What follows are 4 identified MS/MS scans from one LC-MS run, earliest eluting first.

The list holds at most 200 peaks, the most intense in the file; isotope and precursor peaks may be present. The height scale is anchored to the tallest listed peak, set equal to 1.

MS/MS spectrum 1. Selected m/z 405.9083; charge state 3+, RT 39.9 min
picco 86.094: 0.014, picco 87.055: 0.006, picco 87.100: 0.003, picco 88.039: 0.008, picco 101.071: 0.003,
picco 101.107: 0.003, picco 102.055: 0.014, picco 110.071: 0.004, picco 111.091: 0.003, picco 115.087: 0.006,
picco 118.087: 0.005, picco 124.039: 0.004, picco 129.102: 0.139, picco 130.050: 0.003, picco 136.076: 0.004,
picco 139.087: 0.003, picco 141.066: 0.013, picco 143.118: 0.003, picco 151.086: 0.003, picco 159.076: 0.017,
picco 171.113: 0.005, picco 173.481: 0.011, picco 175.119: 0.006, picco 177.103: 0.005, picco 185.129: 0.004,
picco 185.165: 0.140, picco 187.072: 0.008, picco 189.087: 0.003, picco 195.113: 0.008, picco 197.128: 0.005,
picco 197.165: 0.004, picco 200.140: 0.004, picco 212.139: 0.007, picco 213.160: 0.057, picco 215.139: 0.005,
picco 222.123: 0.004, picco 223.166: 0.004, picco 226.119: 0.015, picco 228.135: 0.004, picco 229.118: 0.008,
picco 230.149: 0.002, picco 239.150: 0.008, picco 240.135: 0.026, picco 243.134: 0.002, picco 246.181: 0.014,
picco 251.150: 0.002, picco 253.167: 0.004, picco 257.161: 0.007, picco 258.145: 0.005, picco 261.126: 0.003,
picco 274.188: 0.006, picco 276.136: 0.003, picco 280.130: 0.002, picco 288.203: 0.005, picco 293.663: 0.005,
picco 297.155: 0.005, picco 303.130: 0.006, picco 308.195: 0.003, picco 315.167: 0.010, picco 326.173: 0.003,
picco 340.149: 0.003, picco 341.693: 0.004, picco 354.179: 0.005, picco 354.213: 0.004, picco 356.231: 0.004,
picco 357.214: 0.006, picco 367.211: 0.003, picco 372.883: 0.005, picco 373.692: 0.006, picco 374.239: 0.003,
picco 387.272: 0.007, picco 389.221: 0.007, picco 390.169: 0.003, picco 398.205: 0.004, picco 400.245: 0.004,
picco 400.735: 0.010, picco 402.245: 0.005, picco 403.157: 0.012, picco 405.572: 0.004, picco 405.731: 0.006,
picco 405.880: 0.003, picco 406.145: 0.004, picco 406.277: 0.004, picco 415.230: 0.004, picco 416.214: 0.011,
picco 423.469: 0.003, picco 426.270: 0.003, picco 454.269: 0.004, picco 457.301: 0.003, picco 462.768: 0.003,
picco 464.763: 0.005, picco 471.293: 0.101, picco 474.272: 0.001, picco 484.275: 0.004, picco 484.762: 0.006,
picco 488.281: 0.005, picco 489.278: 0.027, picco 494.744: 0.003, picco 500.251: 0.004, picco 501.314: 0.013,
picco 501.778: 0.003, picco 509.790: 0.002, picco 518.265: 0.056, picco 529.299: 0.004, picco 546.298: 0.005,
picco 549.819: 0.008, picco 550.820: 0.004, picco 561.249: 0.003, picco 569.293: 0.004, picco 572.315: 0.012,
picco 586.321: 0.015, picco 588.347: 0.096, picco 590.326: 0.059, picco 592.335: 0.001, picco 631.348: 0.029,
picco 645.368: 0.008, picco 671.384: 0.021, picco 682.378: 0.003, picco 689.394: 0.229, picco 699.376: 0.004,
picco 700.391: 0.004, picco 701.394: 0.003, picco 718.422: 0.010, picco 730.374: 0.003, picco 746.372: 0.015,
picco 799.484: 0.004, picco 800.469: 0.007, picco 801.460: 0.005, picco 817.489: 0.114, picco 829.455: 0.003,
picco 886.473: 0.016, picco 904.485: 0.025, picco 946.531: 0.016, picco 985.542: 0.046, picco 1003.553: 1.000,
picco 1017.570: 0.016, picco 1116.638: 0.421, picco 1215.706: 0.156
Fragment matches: 118.087: y1 +V | 274.188: y2 +R | 387.272: y3 +L | 501.314: y4 +N | 588.347: y5 +S | 689.394: y6 +T | 817.489: y7 +K | 946.531: y8 +E | 1003.553: y9 +G | 1116.638: y10 +L | 372.883: y10^3 | 213.160: b2 +VL | 549.819: b10^2 | 257.161: y2-NH3 | 671.384: y6-H2O | 799.484: y7-H2O | 800.469: y7-NH3 | 400.245: y7-H2O^2 | 400.735: y7-NH3^2 | 464.763: y8-H2O^2 | 985.542: y9-H2O | 185.165: a2 | 1215.706: parent | 143.118: int LG-CO | 159.076: int GE-CO | 171.113: int LG | 187.072: int GE | 189.087: int TS | 200.140: int NL-CO | 212.139: int KT-H2O | 228.135: int NL | 230.149: int KT | 240.135: int EK-H2O | 258.145: int EK | 297.155: int GEK-H2O | 303.130: int TSN | 315.167: int GEK | 416.214: int GEKT | 87.055: immonium N | 101.107: immonium K | 102.055: immonium E
Interpretation: VLGEKTSNLRV
Est. probability: 99%

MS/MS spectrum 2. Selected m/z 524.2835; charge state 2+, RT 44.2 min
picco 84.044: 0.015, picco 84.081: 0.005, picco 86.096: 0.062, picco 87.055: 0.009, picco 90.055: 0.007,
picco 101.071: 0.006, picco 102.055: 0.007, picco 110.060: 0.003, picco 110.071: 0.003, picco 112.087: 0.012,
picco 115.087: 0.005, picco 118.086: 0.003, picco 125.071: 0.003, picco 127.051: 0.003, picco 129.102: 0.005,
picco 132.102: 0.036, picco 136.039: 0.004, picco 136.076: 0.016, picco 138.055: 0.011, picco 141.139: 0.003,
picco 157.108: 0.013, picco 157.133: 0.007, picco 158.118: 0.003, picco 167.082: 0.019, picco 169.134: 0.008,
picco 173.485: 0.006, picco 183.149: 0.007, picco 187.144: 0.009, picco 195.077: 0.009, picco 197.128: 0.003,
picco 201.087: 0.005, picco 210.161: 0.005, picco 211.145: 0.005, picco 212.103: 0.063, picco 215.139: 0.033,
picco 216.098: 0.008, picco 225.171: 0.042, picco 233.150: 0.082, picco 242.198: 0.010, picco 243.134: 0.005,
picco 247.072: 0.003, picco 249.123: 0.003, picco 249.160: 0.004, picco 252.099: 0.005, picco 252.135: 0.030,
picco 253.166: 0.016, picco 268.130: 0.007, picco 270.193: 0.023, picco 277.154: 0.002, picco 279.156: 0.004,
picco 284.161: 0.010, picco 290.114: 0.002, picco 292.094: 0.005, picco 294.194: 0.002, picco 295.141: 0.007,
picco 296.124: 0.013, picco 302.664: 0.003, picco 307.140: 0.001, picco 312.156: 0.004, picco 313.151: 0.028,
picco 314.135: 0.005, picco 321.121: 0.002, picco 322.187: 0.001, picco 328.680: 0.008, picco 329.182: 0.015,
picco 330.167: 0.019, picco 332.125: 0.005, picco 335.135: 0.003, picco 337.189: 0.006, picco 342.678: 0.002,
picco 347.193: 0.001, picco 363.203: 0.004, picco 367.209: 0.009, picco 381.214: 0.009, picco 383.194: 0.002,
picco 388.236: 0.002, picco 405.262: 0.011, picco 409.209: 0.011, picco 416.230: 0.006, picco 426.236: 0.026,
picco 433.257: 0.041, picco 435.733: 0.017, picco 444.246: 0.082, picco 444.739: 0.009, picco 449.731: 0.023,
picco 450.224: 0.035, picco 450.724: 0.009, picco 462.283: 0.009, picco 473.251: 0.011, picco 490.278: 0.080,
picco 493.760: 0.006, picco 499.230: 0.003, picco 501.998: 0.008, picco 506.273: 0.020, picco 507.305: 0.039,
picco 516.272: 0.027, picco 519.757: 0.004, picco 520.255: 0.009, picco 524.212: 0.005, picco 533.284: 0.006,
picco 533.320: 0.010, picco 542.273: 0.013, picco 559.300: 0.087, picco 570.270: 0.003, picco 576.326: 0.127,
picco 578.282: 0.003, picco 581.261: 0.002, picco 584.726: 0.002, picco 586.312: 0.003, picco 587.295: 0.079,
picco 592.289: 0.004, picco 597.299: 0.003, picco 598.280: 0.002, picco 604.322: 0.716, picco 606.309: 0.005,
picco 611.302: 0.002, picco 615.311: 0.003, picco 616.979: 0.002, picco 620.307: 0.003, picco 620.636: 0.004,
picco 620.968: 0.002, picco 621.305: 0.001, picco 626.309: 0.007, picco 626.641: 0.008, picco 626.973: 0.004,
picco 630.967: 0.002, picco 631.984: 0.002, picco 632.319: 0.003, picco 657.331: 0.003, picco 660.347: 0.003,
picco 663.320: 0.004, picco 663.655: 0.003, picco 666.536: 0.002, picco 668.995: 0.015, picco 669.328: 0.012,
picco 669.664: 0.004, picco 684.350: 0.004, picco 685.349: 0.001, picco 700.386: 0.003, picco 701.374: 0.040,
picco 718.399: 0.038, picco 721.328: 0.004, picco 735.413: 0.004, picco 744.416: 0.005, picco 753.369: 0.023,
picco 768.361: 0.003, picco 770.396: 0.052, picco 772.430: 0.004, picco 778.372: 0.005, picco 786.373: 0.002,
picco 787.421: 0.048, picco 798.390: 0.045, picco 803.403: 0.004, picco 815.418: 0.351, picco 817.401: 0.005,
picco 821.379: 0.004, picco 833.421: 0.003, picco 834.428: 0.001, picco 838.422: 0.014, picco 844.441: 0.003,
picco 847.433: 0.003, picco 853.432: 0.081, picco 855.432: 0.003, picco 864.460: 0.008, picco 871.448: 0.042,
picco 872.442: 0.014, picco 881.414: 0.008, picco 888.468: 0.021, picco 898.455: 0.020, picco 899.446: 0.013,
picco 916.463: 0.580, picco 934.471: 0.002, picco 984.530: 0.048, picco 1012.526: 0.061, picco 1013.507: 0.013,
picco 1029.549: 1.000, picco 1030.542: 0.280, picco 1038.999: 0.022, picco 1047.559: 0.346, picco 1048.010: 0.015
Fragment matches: 132.102: y1 +L | 233.150: y2 +T | 347.193: y3 +N | 444.246: y4 +P | 615.311: y6 +GN | 778.372: y7 +Y | 270.193: b2 +RL | 433.257: b3 +Y | 490.278: b4 +G | 604.322: b5 +N | 302.664: b5^2 | 701.374: b6 +P | 815.418: b7 +N | 916.463: b8 +T | 215.139: y2-H2O | 329.182: y3-H2O | 330.167: y3-NH3 | 426.236: y4-H2O | 597.299: y6-H2O | 598.280: y6-NH3 | 253.166: b2-NH3 | 416.230: b3-NH3 | 473.251: b4-NH3 | 586.312: b5-H2O | 587.295: b5-NH3 | 684.350: b6-NH3 | 342.678: b6-NH3^2 | 798.390: b7-NH3 | 898.455: b8-H2O | 899.446: b8-NH3 | 449.731: b8-H2O^2 | 450.224: b8-NH3^2 | 242.198: a2 | 405.262: a3 | 462.283: a4 | 576.326: a5 | 787.421: a7 | 888.468: a8 | 1047.559: parent | 212.103: int NP | 216.098: int NT | 249.160: int LY-CO | 277.154: int LY | 295.141: int PNT-H2O | 313.151: int PNT | 335.135: int YGN | 86.096: immonium L/I | 87.055: immonium N | 112.087: immonium R-NH3 | 136.076: immonium Y | 450.724: b8-NH3^2+i | 685.349: b6-NH3+i
Interpretation: RLYGNPNTL
Est. probability: 99%

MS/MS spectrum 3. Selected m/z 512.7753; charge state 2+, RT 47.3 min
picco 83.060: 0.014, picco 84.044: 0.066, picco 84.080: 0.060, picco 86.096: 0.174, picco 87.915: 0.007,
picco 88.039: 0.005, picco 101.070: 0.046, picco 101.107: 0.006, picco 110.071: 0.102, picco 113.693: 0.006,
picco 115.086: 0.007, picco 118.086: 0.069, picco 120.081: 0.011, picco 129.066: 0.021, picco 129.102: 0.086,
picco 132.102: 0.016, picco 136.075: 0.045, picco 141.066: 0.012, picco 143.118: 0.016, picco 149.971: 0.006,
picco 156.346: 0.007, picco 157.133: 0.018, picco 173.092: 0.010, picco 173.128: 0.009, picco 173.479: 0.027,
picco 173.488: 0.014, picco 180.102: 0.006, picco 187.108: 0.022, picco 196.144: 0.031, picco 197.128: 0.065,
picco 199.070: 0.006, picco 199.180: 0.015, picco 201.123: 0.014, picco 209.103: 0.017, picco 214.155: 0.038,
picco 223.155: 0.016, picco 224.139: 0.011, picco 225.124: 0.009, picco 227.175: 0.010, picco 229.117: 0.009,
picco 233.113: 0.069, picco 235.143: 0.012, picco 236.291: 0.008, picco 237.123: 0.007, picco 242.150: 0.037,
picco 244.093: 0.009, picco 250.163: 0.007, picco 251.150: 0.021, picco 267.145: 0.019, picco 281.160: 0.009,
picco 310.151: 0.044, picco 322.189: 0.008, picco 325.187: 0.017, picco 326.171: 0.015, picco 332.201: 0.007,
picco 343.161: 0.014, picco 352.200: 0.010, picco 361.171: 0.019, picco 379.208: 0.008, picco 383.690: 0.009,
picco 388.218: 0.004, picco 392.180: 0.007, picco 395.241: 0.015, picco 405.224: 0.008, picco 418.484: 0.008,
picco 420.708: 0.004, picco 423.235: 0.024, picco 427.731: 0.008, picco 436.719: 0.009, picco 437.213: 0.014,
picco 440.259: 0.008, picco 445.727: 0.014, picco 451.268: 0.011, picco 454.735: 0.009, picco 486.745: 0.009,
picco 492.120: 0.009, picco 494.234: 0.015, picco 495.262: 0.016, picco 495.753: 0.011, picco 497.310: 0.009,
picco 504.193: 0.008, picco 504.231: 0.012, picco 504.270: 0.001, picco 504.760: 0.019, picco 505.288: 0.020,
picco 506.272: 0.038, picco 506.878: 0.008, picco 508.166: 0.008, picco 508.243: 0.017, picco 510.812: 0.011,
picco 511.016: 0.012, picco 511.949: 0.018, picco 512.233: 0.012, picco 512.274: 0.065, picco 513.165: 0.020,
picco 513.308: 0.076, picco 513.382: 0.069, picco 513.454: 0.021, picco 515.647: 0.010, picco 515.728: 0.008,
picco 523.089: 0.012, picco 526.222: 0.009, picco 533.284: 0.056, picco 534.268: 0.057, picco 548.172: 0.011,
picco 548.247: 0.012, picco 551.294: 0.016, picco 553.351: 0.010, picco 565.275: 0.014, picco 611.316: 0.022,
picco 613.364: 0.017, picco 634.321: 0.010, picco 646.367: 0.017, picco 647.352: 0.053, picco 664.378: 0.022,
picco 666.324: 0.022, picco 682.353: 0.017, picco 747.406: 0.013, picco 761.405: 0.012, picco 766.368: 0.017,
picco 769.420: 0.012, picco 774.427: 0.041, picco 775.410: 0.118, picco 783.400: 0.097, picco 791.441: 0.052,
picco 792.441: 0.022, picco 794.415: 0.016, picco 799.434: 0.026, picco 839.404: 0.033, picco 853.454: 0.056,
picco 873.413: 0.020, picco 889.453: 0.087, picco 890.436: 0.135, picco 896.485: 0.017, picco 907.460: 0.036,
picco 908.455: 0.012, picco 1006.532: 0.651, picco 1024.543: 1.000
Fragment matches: 118.086: y1 +V | 233.113: y2 +D | 361.171: y3 +Q | 611.316: y5 +HL | 682.353: y6 +A | 783.400: y7 +T | 896.485: y8 +L | 242.150: b2 +QL | 551.294: b5 +TAH | 664.378: b6 +L | 907.460: b8 +QD | 343.161: y3-H2O | 766.368: y7-NH3 | 383.690: y7-NH3^2 | 224.139: b2-H2O | 225.124: b2-NH3 | 325.187: b3-H2O | 326.171: b3-NH3 | 533.284: b5-H2O | 534.268: b5-NH3 | 267.145: b5-H2O^2 | 646.367: b6-H2O | 647.352: b6-NH3 | 774.427: b7-H2O | 775.410: b7-NH3 | 889.453: b8-H2O | 890.436: b8-NH3 | 445.727: b8-NH3^2 | 101.070: a1 | 214.155: a2 | 1024.543: parent | 310.151: int TAH | 322.189: int AHL | 379.208: int HLQ | 423.235: int LTAH | 494.234: int HLQD | 84.044: immonium Q-NH3 | 86.096: immonium L/I | 88.039: immonium D | 110.071: immonium H | 908.455: b8+i
Interpretation: QLTAHLQDV
Est. probability: 99%

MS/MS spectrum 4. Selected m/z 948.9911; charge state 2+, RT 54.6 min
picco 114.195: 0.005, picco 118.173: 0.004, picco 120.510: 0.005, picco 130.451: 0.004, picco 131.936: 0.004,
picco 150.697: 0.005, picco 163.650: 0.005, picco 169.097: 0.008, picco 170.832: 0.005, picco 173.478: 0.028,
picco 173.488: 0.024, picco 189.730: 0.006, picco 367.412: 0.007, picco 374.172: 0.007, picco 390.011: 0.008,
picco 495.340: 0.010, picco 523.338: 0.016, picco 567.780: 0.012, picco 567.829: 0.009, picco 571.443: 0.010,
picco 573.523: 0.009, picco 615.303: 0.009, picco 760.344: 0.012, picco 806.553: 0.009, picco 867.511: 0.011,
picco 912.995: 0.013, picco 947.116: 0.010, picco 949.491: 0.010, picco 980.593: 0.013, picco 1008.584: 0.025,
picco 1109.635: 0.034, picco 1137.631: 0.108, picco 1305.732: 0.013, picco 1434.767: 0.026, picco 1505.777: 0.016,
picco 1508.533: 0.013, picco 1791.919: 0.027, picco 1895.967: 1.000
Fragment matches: 760.344: y8 | 523.338: b5 | 1008.584: b10 | 1137.631: b11 +E | 1305.732: b13 +PA | 1434.767: b14 +E | 1505.777: b15 +A | 1791.919: b18 +QSA | 374.172: y4-H2O | 495.340: a5 | 980.593: a10 | 1109.635: a11
Interpretation: RLGPVPSSTIEPAEAQSAS
Est. probability: 90%

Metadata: Sampled organism(s): Homo sapiens. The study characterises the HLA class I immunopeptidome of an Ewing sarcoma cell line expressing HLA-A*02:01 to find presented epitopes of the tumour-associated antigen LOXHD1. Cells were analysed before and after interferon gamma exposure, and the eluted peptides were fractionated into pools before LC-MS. Sample details: run type: fraction series; strain: SK-N-MC expressing HLA-A*02:01; material: cells; health: Ewing sarcoma; treatment: untreated; extract: HLA class I peptides (bb7.2 immunoprecipitation); fraction: 6. No digest: the peptides were measured without adding a protease. Which instrument? Orbitrap Fusion.